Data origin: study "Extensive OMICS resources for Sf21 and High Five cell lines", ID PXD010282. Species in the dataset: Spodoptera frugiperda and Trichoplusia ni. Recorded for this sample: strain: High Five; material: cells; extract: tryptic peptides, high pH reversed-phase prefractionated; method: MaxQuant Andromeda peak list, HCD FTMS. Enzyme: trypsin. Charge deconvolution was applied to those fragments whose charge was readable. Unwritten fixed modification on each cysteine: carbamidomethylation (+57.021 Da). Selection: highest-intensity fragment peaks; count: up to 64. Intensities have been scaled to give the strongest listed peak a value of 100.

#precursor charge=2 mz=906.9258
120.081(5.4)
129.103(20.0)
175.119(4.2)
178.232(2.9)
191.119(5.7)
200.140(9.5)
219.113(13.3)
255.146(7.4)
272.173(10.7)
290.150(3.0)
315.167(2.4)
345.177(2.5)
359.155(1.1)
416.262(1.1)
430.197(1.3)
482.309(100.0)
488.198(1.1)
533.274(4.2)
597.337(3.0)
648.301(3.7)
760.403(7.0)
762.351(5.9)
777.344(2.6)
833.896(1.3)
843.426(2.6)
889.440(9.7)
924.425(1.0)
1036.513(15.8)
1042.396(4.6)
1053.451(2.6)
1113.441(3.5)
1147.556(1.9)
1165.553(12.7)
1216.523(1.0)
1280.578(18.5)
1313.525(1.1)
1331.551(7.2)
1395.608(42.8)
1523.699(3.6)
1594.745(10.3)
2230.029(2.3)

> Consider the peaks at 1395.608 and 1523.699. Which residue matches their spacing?
Difference 128.091, in line with lysine (K) (residue mass 128.095).

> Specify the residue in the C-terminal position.
Arginine, i.e. R.

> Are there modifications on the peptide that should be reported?
No modifications to list.

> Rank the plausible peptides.
FAAKDDEFEYDPIPR
Estimated probability: 99%

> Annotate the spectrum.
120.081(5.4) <imm(F)>
129.103(20.0) <none>
175.119(4.2) <y1>
178.232(2.9) <none>
191.119(5.7) <a2>
200.140(9.5) <int(AK)>
219.113(13.3) <b2>
255.146(7.4) <y2-NH3>
272.173(10.7) <y2>
290.150(3.0) <b3>
315.167(2.4) <int(AKD)>
345.177(2.5) <none>
359.155(1.1) <int(KDD)>
416.262(1.1) <none>
430.197(1.3) <int(AKDD)>
482.309(100.0) <y4>
488.198(1.1) <int(KDDE)>
533.274(4.2) <b5>
597.337(3.0) <y5>
648.301(3.7) <b6>
760.403(7.0) <y6>
762.351(5.9) <y12++>
777.344(2.6) <b7>
833.896(1.3) <none>
843.426(2.6) <none>
889.440(9.7) <y7>
924.425(1.0) <none>
1036.513(15.8) <y8>
1042.396(4.6) <none>
1053.451(2.6) <b9>
1113.441(3.5) <none>
1147.556(1.9) <none>
1165.553(12.7) <y9>
1216.523(1.0) <b10>
1280.578(18.5) <y10>
1313.525(1.1) <b11-H2O>
1331.551(7.2) <b11>
1395.608(42.8) <y11>
1523.699(3.6) <y12>
1594.745(10.3) <y13>
2230.029(2.3) <none>

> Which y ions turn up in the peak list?
y1, y2, y4, y5, y6, y7, y8, y9, y10, y11, y12 and y13.